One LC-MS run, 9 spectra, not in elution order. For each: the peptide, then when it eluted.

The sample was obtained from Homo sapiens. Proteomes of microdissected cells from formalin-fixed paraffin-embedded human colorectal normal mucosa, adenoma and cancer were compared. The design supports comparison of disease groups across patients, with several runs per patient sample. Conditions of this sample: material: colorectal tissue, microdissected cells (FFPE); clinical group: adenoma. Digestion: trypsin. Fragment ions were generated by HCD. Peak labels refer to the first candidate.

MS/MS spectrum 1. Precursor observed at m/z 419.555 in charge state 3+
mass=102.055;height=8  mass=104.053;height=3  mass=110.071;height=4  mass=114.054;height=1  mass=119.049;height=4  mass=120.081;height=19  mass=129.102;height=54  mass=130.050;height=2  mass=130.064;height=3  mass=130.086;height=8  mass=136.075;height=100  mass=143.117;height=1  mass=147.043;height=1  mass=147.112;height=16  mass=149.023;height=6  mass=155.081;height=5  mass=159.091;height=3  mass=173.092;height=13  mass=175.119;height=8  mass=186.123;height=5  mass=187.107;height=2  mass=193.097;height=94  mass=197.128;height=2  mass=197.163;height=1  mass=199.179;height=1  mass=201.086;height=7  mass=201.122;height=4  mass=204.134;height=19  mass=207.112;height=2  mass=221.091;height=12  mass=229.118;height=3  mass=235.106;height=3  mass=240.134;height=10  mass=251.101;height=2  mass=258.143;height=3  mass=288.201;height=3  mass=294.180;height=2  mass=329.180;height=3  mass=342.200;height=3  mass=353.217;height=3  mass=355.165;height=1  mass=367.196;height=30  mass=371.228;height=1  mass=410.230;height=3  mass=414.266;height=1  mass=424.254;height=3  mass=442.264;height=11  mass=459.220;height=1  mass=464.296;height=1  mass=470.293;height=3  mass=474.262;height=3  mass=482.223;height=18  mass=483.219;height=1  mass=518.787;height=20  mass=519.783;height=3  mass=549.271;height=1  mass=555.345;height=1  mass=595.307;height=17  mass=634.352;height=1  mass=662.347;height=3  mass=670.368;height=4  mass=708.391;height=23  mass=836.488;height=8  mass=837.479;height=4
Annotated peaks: y1 = 147.112; y2 = 204.134; y3 = 367.196; y4 = 482.223; y5 = 595.307; y6 = 708.391; y7 = 836.488; y9++ = 518.787; b2 = 221.091; b5 = 549.271; b6 = 662.347; y1-H2O = 129.102; y1-NH3 = 130.086; y2-H2O = 186.123; y2-NH3 = 187.107; y7-NH3++ = 410.230; y8-H2O++ = 474.262; a2 = 193.097; a6 = 634.352; internal-AE-CO = 173.092; internal-AE = 201.086; internal-ID-CO = 201.122; internal-YA-CO = 207.112; internal-ID = 229.118; internal-YA = 235.106; internal-EK-H2O = 240.134; internal-EK = 258.143; internal-AEK = 329.180; internal-LID = 342.200; internal-EKL-H2O = 353.217; internal-EKL = 371.228; internal-AEKL = 442.264; internal-KLID = 470.293; imm(E) = 102.055; imm(Y) = 136.075
Best hit: GYAEKLIDYGK
Estimated confidence: 0.99
tR = 95.4 min

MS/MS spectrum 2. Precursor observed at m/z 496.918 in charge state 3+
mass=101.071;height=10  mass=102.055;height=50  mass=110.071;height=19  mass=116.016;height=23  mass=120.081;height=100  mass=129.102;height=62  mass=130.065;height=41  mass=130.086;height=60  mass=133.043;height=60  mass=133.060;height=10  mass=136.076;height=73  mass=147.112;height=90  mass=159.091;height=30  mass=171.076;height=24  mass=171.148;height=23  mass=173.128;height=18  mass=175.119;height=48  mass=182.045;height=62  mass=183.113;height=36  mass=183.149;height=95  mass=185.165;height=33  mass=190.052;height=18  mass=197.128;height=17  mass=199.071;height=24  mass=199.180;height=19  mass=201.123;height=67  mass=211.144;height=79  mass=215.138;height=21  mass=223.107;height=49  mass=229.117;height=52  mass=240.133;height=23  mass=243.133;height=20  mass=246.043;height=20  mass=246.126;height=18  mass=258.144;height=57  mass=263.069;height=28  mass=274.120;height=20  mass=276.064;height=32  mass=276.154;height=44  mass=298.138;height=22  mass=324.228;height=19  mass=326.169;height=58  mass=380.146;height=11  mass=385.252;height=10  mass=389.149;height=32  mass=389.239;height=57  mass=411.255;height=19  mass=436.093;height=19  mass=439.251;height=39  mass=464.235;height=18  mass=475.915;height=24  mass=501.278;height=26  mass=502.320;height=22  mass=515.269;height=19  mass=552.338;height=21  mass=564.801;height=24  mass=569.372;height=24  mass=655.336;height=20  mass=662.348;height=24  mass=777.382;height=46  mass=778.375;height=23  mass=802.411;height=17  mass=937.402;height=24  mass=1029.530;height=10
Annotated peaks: y1 = 147.112; y2 = 276.154; y3 = 389.239; y4 = 502.320; y5 = 662.348; y6 = 777.382; y7 = 937.402; b2 = 229.117; b3 = 326.169; b4 = 439.251; b5 = 552.338; y1-H2O = 129.102; y1-NH3 = 130.086; y2-H2O = 258.144; a2 = 201.123; a4 = 411.255; internal-PIL = 324.228; internal-LC(cam)D = 389.149; internal-C(cam)DC(cam) = 436.093; imm(E) = 102.055; imm(C(cam)) = 133.043
Best hit: LDPILC(cam)DC(cam)ILEK
Estimated confidence: 0.99
tR = 151.9 min

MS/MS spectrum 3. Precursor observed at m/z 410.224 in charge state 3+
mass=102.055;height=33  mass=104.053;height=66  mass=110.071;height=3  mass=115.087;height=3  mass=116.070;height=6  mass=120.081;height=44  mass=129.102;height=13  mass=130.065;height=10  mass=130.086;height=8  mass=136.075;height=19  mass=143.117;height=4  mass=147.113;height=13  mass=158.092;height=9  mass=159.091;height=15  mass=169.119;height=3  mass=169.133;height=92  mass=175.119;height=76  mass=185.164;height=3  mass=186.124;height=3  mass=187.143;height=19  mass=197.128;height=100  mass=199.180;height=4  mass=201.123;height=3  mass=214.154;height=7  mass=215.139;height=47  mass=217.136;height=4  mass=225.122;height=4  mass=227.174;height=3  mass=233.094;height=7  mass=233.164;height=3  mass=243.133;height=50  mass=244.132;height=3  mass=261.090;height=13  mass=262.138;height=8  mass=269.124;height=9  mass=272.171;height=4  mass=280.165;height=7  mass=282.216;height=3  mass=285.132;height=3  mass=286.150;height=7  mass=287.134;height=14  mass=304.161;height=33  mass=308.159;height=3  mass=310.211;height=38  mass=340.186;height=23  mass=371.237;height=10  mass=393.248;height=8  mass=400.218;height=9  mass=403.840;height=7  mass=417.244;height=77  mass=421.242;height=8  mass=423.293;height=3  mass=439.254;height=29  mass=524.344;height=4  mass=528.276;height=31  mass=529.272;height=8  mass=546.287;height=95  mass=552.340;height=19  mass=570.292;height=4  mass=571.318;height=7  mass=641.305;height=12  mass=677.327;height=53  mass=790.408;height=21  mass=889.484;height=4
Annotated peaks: y1 = 175.119; y2 = 304.161; y3 = 417.244; y4 = 546.287; y5 = 677.327; y6 = 790.408; y7 = 889.484; b2 = 243.133; b3 = 340.186; b4 = 439.254; b5 = 552.340; y1-NH3 = 158.092; y2-H2O = 286.150; y2-NH3 = 287.134; y3-NH3 = 400.218; y4-H2O = 528.276; b2-H2O = 225.122; b4-H2O = 421.242; a2 = 215.139; a5 = 524.344; internal-PV-CO = 169.133; internal-PV = 197.128; internal-ME-CO = 233.094; internal-ME = 261.090; internal-PVI = 310.211; internal-PVIME = 570.292; imm(E) = 102.055; imm(M) = 104.053
Best hit: LEPVIMELER
Estimated confidence: 0.99
tR = 144.1 min

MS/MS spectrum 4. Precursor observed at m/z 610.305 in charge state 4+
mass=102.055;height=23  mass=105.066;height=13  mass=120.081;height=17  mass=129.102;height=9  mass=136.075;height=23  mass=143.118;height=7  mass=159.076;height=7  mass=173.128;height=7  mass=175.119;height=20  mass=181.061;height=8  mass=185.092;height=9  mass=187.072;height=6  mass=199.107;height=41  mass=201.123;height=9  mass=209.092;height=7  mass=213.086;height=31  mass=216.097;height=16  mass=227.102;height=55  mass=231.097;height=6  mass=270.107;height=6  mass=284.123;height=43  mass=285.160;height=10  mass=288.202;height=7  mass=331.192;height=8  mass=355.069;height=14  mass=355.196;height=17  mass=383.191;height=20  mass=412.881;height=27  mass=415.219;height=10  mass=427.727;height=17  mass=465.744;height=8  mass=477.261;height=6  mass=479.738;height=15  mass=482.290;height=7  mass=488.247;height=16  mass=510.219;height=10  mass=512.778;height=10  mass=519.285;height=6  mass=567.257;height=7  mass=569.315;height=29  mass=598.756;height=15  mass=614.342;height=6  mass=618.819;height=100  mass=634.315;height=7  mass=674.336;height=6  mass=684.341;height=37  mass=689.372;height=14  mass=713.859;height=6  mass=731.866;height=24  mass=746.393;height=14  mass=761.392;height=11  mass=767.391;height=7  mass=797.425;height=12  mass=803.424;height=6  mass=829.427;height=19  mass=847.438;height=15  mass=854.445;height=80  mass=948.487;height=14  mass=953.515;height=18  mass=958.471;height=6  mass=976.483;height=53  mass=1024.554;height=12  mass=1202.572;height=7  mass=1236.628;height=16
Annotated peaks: y1 = 175.119; y2 = 288.202; y5 = 569.315; y5++ = 285.160; y6 = 684.341; y7 = 797.425; y8 = 854.445; y8++ = 427.727; y9 = 953.515; y9++ = 477.261; y10 = 1024.554; y10++ = 512.778; y12 = 1236.628; y12++ = 618.819; y12+++ = 412.881; y14++ = 731.866; y14+++ = 488.247; b2 = 216.097; b6 = 689.372; b7 = 746.393; b8 = 847.438; b9 = 976.483; b11 = 1202.572; y13-H2O++ = 674.336; b8-H2O = 829.427; b8-H2O++ = 415.219; b9-H2O = 958.471; b9-H2O++ = 479.738; a9 = 948.487; internal-GT = 159.076; internal-PD-CO = 185.092; internal-DA = 187.072; internal-EP-CO = 199.107; internal-EP-H2O = 209.092; internal-PD = 213.086; internal-EP = 227.102; internal-TE = 231.097; internal-PDA = 284.123; internal-PDAV = 383.191; internal-PEPDA = 510.219; imm(E) = 102.055; imm(F) = 120.081
Best hit: SQGRFLGTEPEPDAVGLDSGHIR
Estimated confidence: 0.99
tR = 114.1 min

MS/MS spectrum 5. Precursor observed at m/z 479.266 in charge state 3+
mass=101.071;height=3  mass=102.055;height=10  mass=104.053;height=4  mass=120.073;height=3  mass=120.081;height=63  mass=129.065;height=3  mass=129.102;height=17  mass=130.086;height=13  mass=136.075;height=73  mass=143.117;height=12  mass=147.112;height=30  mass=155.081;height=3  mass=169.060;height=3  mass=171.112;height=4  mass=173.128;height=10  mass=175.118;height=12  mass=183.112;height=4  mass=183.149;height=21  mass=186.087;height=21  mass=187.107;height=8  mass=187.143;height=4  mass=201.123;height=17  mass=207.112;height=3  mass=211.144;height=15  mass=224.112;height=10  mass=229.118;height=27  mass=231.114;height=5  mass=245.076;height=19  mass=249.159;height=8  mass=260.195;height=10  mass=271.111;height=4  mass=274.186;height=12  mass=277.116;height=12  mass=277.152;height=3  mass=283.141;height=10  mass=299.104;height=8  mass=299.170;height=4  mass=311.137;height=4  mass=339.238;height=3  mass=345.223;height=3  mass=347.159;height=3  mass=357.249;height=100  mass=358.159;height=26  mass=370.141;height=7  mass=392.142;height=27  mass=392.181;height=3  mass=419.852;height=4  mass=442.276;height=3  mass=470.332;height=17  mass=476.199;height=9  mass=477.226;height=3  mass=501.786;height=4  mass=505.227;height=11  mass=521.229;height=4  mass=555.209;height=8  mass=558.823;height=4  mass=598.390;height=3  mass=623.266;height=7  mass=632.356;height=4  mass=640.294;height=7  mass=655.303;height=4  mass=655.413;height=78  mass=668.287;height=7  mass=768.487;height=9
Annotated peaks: y1 = 147.112; y2 = 260.195; y3 = 357.249; y4 = 470.332; y5 = 598.390; y6 = 655.413; y7 = 768.487; b2 = 229.118; b3 = 358.159; b4 = 505.227; b5 = 668.287; y1-H2O = 129.102; y1-NH3 = 130.086; y3-H2O = 339.238; a2 = 201.123; a5 = 640.294; internal-IG-CO = 143.117; internal-IG = 171.112; internal-IP-CO = 183.149; internal-GQ = 186.087; internal-IP = 211.144; internal-DE = 245.076; internal-YI-CO = 249.159; internal-EF = 277.116; internal-YI = 277.152; internal-FY-CO = 283.141; internal-IGQ = 299.170; internal-FY = 311.137; internal-DEF = 392.142; internal-DEFY = 555.209; imm(Q) = 101.071; imm(E) = 102.055; imm(F) = 120.081; imm(Y) = 136.075
Best hit: LDEFYIGQIPLK
Estimated confidence: 0.99
tR = 175.8 min

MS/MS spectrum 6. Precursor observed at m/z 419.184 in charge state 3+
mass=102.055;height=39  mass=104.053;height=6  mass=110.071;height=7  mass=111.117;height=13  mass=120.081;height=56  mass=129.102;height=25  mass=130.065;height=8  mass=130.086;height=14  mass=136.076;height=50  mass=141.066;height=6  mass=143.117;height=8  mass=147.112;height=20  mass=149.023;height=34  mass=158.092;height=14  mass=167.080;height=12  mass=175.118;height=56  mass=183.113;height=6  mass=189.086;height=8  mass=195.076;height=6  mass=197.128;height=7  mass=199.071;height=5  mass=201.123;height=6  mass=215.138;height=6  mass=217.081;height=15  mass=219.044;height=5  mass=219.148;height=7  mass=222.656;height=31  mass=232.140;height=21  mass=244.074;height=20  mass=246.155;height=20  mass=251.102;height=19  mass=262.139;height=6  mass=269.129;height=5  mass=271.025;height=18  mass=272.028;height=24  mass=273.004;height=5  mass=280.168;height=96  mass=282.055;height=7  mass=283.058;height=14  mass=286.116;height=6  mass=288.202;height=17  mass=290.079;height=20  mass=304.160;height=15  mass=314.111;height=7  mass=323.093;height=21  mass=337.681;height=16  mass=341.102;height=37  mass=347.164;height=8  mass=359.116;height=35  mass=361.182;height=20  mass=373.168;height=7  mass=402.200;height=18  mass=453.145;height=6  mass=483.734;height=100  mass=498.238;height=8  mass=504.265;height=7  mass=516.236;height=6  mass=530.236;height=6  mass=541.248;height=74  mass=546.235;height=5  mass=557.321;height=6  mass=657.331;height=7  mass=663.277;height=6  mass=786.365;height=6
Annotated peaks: y1 = 175.118; y2 = 288.202; y3++ = 222.656; y4++ = 280.168; y5++ = 337.681; y6++ = 402.200; y7++ = 483.734; y8++ = 541.248; b2 = 290.079; b3 = 453.145; y1-NH3 = 158.092; y5-NH3 = 657.331; y6-NH3 = 786.365; imm(E) = 102.055; imm(M) = 104.053; imm(Y) = 136.076
Best hit: (carb)-MDYEDDRLR
Estimated confidence: 0.99
tR = 51.1 min

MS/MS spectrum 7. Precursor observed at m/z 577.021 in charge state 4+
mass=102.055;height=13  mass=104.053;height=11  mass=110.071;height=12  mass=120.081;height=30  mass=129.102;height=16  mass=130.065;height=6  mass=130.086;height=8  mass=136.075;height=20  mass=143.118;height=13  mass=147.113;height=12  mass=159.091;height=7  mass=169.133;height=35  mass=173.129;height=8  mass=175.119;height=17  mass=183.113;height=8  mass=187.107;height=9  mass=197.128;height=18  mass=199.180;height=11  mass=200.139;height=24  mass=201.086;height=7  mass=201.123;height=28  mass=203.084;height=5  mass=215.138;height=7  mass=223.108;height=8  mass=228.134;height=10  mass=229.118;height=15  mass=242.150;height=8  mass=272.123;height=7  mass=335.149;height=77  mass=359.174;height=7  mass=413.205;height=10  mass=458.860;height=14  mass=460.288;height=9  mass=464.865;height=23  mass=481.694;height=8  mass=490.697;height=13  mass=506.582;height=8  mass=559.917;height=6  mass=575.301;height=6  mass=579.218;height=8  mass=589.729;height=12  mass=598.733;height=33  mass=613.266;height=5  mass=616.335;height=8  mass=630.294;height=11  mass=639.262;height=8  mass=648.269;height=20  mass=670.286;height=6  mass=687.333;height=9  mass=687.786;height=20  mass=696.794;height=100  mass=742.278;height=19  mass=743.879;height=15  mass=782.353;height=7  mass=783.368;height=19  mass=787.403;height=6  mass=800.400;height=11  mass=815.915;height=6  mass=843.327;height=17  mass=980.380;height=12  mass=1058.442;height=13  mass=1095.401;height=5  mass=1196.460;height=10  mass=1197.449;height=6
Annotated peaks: y1 = 175.119; y2 = 335.149; y4 = 579.218; y5 = 742.278; y6 = 843.327; y7 = 980.380; y7++ = 490.697; y9 = 1196.460; y9++ = 598.733; y10++ = 648.269; y11++ = 696.794; y11+++ = 464.865; b2 = 228.134; b3 = 359.174; b6 = 630.294; b8 = 800.400; y7-H2O++ = 481.694; y9-H2O++ = 589.729; y10-H2O++ = 639.262; y11-H2O++ = 687.786; b6-NH3 = 613.266; b8-NH3 = 783.368; a2 = 200.139; internal-PV-CO = 169.133; internal-VT-CO = 173.129; internal-VT-H2O = 183.113; internal-PV = 197.128; internal-AE = 201.086; internal-VT = 201.123; internal-MA = 203.084; internal-ALG = 242.150; internal-AEA = 272.123; internal-PVTD = 413.205; imm(E) = 102.055; imm(M) = 104.053; imm(H) = 110.071; imm(Y) = 136.075
Best hit: NLMAEALGIPVTDHTYEDC(cam)R
Estimated confidence: 0.99
tR = 162.2 min

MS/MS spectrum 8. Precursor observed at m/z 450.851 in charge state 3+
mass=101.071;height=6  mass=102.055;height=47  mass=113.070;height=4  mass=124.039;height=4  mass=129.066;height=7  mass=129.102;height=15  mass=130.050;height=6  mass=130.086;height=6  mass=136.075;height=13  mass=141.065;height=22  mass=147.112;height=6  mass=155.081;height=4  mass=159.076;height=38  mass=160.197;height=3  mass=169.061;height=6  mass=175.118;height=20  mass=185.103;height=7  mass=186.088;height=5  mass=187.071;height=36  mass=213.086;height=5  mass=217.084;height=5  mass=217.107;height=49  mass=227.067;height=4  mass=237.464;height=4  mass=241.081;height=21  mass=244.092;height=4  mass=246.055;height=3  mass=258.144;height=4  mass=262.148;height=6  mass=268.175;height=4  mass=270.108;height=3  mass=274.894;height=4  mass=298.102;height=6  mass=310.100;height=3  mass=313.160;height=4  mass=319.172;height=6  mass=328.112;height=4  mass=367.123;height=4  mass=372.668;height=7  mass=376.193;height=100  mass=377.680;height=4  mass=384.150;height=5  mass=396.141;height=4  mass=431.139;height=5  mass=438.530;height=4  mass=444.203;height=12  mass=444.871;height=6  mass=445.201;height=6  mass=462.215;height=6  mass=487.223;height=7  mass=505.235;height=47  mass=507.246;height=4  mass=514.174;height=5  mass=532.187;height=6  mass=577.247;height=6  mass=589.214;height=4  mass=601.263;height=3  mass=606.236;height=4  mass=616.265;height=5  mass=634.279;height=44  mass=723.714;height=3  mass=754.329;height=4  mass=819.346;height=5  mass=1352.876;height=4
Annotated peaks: y1 = 175.118; y2 = 262.148; y3 = 319.172; y4 = 376.193; y5 = 505.235; y6 = 634.279; y8 = 819.346; b2 = 187.071; b4 = 431.139; b5 = 532.187; b6 = 589.214; y5-H2O = 487.223; y6-H2O = 616.265; y7-H2O++ = 372.668; b2-H2O = 169.061; b3-H2O = 298.102; b5-H2O = 514.174; a2 = 159.076; internal-GQ = 186.088; internal-EGG = 244.092; imm(Q) = 101.071; imm(E) = 102.055
Best hit: GEEDTGQEEGGSR
Estimated confidence: 0.99
tR = 20.5 min

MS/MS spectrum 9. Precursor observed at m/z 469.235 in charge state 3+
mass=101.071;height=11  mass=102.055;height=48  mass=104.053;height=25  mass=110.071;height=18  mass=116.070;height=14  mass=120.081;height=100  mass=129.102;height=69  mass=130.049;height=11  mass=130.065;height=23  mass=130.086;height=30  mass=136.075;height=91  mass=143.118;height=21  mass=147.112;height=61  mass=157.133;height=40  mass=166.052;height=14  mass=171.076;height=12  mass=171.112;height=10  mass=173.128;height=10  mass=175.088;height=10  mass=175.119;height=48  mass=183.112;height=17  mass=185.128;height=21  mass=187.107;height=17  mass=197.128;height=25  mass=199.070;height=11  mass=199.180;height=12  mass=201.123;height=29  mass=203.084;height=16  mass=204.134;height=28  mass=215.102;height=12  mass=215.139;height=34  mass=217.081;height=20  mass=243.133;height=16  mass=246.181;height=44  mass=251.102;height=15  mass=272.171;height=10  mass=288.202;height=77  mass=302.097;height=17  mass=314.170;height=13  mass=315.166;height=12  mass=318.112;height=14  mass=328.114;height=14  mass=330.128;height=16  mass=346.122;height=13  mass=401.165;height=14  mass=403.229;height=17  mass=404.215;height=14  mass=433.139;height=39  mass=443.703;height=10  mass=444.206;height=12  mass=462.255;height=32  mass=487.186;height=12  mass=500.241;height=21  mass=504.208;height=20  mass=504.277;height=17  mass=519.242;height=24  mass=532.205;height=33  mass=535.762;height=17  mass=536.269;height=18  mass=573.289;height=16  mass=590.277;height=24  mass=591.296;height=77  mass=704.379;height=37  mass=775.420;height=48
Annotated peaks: y1 = 147.112; y2 = 246.181; y4 = 462.255; y5 = 591.296; y6 = 704.379; y7 = 775.420; b2 = 203.084; b3 = 318.112; b4 = 433.139; b5 = 532.205; y1-H2O = 129.102; y1-NH3 = 130.086; y5-H2O = 573.289; a2 = 175.088; a5 = 504.208; internal-ADD = 302.097; internal-DVV = 314.170; internal-ESE-H2O = 328.114; internal-DDV = 330.128; internal-ESE = 346.122; internal-ADDV = 401.165; imm(E) = 102.055; imm(M) = 104.053
Best hit: MADDVVAIESEVK
Estimated confidence: 0.99
tR = 123.5 min